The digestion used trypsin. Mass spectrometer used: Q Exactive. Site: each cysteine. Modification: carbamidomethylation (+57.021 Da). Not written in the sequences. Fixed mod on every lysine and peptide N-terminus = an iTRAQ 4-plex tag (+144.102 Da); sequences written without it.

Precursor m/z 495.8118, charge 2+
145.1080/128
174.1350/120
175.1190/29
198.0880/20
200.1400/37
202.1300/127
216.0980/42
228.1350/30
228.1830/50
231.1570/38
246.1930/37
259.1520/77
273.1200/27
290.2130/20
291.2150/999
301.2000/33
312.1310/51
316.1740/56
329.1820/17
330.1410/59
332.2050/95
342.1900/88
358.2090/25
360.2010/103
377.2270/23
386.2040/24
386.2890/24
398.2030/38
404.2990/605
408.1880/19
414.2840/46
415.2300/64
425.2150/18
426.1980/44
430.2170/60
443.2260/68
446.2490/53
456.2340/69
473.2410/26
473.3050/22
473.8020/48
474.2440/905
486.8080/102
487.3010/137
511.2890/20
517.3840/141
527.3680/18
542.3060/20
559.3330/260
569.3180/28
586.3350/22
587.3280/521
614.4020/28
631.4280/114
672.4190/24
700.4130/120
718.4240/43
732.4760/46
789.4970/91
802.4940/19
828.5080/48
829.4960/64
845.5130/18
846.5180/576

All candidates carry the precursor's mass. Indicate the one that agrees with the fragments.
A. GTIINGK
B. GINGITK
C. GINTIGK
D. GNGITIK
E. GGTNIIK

E - GGTNIIK. Counting the matched b and y ions gives 4 for A, 4 for B, 4 for C, 7 for D and 12 for E.

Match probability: 99%
Peak assignments: 291.2150 (y(1)), 474.2440 (b(4)), 404.2990 (y(2)), 587.3280 (b(5)), 559.3330 (a(5)), 517.3840 (y(3)), 487.3010 (precursor-NH3²⁺), 145.1080 (intact tag), 202.1300 (b(1)), 700.4130 (b(6)), 174.1350 (a(1)), 631.4280 (y(4)), 360.2010 (b(3)), 486.8080 (precursor-H2O²⁺), 332.2050 (a(3)), 789.4970 (y(6)), 342.1900 (b(3)-H2O), 259.1520 (b(2)), 456.2340 (b(4)-H2O), 446.2490 (a(4)), 732.4760 (y(5)), 216.0980 (int TN), 231.1570 (a(2)), 200.1400 (int NI-CO), 228.1350 (int NI), 569.3180 (b(5)-H2O), 614.4020 (y(4)-NH3), 273.1200 (int GTN), 386.2040 (int GTNI), 386.2890 (y(2)-H2O), 672.4190 (a(6)), 198.0880 (int TN-H2O), 329.1820 (int TNI)